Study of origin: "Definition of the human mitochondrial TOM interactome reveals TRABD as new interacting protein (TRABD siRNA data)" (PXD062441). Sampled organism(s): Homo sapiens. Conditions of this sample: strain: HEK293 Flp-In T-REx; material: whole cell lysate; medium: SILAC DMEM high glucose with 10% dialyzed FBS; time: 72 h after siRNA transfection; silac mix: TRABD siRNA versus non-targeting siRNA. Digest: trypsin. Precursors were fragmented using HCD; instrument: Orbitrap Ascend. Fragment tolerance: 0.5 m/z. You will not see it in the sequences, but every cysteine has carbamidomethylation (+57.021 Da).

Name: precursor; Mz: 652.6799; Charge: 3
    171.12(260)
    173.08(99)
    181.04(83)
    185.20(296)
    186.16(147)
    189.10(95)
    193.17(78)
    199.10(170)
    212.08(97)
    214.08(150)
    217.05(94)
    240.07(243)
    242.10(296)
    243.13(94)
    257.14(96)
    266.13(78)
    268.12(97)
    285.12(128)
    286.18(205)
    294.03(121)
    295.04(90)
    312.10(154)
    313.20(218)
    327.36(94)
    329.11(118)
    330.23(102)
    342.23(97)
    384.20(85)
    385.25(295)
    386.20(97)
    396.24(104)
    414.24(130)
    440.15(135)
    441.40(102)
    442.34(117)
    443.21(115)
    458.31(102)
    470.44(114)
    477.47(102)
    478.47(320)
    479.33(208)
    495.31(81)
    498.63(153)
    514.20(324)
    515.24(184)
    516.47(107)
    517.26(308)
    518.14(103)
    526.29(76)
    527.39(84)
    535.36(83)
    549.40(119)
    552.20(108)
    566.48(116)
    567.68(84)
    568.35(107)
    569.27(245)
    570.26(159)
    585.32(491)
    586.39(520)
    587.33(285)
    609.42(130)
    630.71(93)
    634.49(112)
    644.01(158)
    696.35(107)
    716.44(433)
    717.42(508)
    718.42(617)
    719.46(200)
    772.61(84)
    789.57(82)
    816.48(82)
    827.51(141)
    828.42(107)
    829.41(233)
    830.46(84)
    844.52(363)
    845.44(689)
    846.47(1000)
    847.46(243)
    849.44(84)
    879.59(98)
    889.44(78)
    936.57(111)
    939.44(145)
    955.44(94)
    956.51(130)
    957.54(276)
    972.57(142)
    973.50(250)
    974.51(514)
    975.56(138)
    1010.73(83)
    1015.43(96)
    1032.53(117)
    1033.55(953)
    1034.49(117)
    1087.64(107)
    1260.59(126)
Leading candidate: VVNVANVGAVPSGQDNIHR[+10.0083] - high
PTMs: a heavy SILAC label on R19
Molecular formula: C76[13C]6H136N24[15N]4O27
Precursor error: -1.7 ppm
Protein: AP-3 complex subunit beta-1 (AP3B1, O00203)
Species: Homo sapiens
Precursor neutral mass: 1955.018 Da
Residues the ladder does not order: V4-V7, G8-V10, G13-D15, N16-H18
Fragment ions: 185.20 -> y1; 549.40 -> y4; 849.44 -> y7; 936.57 -> y8; 1033.55 -> y9; 517.26 -> y9++; 1260.59 -> y12; 879.59 -> y17++; 199.10 -> b2; 313.20 -> b3; 696.35 -> b7; 266.13 -> y4-H2O++; 171.12 -> a2; 1034.49 -> y9 isotope